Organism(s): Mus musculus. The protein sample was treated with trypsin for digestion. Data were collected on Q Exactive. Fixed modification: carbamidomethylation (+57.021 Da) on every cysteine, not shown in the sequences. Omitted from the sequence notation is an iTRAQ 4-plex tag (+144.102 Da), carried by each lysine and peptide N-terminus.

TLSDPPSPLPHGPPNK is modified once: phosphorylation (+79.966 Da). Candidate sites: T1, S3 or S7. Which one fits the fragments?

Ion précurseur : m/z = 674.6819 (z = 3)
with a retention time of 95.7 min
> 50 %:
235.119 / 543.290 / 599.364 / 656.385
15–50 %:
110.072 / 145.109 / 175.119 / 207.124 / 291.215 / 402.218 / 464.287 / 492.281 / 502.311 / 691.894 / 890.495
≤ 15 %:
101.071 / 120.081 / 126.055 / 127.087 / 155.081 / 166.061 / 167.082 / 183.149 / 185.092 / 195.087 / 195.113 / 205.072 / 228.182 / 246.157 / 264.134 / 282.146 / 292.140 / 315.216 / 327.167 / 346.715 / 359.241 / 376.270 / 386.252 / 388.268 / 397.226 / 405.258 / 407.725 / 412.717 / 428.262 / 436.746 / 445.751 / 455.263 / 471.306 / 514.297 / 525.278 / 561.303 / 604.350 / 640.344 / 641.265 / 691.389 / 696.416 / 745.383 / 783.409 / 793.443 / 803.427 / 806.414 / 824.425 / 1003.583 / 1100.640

Answer: S3 (TLS[Phospho]DPPSPLPHGPPNK). A fit to b1 at 246.157 and b2 at 359.241 is obtained with S3 and not with T1. b4 at 641.265 and y12 2+ at 691.389 can be matched with the modification on S3, but not with it on S7.

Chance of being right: 99%
Assigned peaks: imm H (110.072) | internal GP-CO (127.087) | whole tag (145.109) | internal GP (155.081) | internal PS-H2O (167.082) | internal PS (185.092) | internal HG (195.087) | internal PP (195.113) | internal PH-CO (207.124) | internal PH (235.119) | b1 (246.157) | internal PPS-H2O (264.134) | internal PPS (282.146) | y1 (291.215) | internal PHG (292.140) | b2 (359.241) | y6 2+ (397.226) | y2 (405.258) | b3-H3PO4 (428.262) | y7 2+ (445.751) | internal PPSPL (492.281) | y3 (502.311) | b4-H3PO4 (543.290) | y4 (599.364) | b5-H3PO4 (640.344) | b4 (641.265) | y5 (656.385) | y12 2+ (691.389) | y12 2+ isotope (691.894) | y14-H3PO4 2+ (783.409) | y6 (793.443) | b7-H3PO4 (824.425) | y7 (890.495) | y8 (1003.583) | y9 (1100.640)